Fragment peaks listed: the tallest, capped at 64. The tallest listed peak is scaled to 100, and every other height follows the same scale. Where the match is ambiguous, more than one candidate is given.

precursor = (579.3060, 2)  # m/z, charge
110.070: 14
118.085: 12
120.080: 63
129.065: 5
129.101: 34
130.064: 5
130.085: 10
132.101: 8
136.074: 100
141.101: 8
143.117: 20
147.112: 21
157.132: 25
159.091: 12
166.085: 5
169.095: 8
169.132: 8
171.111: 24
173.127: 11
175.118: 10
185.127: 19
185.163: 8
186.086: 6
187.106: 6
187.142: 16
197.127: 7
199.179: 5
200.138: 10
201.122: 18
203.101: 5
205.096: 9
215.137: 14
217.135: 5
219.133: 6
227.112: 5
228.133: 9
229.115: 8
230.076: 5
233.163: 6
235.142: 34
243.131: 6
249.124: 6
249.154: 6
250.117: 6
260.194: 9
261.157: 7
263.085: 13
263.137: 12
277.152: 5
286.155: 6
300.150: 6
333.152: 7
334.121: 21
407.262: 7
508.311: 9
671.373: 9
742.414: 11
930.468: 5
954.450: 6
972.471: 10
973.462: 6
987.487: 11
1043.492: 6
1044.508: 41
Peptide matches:
  IGGGMAYTFIK [95%]
Mods: none | Formula: C54H84N12O14S | Calculated mass: 1156.5951 Da | Bonds covered: 9 of 10
Fragment ions:
imm(F) 120.080
y1-H2O+ 129.101
y1-NH3+ 130.085
imm(Y) 136.074
a2+ 143.117
y1+ 147.112
b2+ 171.111
a3+ 200.138
b3+ 228.133
internal FI-CO 233.163
internal TF 249.124
y2+ 260.194
internal FI 261.157
y3+ 407.262
y4+ 508.311
y5+ 671.373
y6+ 742.414
y8+ 930.468
y9+ 987.487
y10+ 1044.508

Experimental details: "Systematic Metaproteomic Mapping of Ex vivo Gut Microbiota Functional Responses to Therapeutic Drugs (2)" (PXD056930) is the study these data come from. The sample: organism: human gut metagenome; material: feces (ex vivo cultured gut microbiota). Protease used: trypsin. Acquisition: HCD on Orbitrap Exploris 480.